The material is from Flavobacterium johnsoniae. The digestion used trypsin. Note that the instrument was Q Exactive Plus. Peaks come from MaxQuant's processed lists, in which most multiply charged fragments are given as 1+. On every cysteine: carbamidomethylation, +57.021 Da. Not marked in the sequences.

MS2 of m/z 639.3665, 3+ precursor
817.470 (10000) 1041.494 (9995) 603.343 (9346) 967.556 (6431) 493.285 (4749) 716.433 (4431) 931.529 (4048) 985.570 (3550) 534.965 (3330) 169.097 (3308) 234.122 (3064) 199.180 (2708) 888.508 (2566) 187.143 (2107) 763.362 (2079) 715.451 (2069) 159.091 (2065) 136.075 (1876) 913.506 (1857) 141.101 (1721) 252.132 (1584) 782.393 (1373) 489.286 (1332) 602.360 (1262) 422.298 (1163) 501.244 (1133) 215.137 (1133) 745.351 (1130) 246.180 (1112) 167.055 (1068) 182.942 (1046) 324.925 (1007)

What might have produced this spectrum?
NFKVILSEPATITNAAVK
Certainty: very high

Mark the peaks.
246.180 = y2, 603.343 = y6, 716.433 = y7, 817.470 = y8, 888.508 = y9, 985.570 = y10, 493.285 = y10++, 489.286 = b4, 602.360 = b5, 715.451 = b6, 931.529 = b8, 967.556 = y10-H2O, 913.506 = b8-H2O, 234.122 = a2, 141.101 = int. PA-CO, 169.097 = int. PA, 187.143 = int. TI-CO, 215.137 = int. TI

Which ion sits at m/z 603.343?
It is y6 at m/z 603.343: the last 6 residues (TNAAVK), charge 1+.